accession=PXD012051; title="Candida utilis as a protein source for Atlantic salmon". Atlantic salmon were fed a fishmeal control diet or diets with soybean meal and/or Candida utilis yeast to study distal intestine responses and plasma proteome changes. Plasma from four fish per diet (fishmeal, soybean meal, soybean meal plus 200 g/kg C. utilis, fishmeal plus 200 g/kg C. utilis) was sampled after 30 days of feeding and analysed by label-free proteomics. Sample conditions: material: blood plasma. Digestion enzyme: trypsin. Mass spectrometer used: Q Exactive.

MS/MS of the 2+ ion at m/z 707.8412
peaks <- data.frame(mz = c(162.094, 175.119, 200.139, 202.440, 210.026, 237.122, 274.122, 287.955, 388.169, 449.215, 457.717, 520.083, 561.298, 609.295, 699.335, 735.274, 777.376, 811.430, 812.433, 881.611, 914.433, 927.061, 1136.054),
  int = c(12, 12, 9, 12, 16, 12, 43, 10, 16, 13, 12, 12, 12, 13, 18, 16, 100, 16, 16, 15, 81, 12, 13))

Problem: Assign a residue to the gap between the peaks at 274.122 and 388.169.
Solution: That is a gap of 114.047, so it matches asparagine (N) (residue mass 114.043).

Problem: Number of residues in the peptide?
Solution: A total of 12 residues.

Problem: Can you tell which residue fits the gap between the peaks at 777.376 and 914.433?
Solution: The spacing comes out at 137.057. That corresponds to histidine (H), residue mass 137.059.

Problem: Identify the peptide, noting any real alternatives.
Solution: IC(cam)NLHSEVESAR
Chance of being right: 0.99
Alternatives: none in contention

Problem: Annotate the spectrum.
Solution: 175.12 y1, 274.12 b2, 388.17 b3, 457.72 y8^2, 561.30 y5, 699.34 parent-NH3^2, 777.38 y7, 914.43 y8

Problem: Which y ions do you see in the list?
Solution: y1, y5, y7 and y8.

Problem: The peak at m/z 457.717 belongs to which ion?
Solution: The signal at m/z 457.717 corresponds to y8^2, namely the last 8 residues (HSEVESAR), charge 2+.

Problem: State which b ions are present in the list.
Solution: b2 and b3.